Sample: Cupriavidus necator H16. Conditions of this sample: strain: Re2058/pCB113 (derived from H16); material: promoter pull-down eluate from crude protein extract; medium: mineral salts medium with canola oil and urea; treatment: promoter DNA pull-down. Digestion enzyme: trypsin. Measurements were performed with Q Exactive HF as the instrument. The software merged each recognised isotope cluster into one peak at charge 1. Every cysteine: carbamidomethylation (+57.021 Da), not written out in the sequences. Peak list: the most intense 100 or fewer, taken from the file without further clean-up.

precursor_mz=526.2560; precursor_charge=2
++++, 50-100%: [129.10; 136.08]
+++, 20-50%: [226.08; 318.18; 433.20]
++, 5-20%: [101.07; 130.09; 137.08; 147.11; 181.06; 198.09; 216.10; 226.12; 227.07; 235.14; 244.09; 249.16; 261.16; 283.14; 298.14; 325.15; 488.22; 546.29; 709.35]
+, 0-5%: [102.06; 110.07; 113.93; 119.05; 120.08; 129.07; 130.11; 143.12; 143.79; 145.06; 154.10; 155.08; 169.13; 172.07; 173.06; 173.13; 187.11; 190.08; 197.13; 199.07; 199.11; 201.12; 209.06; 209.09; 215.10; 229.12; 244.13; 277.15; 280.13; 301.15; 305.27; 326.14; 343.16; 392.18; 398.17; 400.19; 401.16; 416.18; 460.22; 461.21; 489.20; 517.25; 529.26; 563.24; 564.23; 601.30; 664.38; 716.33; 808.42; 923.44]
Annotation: 147.11 [y1], 261.16 [y2], 318.18 [y3], 433.20 [y4], 546.29 [y5], 709.35 [y6], 808.42 [y7], 923.44 [y8], 244.09 [b2], 343.16 [b3], 129.10 [y1-H2O], 130.09 [y1-NH3], 244.13 [y2-NH3], 301.15 [y3-NH3], 416.18 [y4-NH3], 529.26 [y5-NH3], 226.08 [b2-H2O], 227.07 [b2-NH3], 325.15 [b3-H2O], 326.14 [b3-NH3], 488.22 [b4-H2O], 489.20 [b4-NH3], 601.30 [b5-H2O], 716.33 [b6-H2O], 101.07 [a1], 216.10 [a2], 517.25 [precursor-H2O²⁺], 145.06 [int. DG-CO], 172.07 [int. GN], 173.06 [int. DG], 187.11 [int. DV-CO], 201.12 [int. LD-CO], 215.10 [int. DV], 229.12 [int. LD], 249.16 [int. YL-CO], 277.15 [int. YL], 392.18 [int. YLD], 400.19 [int. LDGN], 136.08 [Y immonium], 130.11 [y1-H2O 13C], 137.08 [Y immonium 13C]
Top hit: QDVYLDGNK
Conf.: high
Also possible: none found
Molecular formula: C45H70N12O17
Calculated monoisotopic mass: 1050.4982 Da
Mass error: -0.7 ppm
Intensity explained: 79%
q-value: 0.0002
From protein: OmpW family protein (ompW2, Q0K538)
Protein positions: 97-105
Protein's organism: Cupriavidus necator
Precursor neutral mass: 1050.497 Da
Residues the ladder does not order: none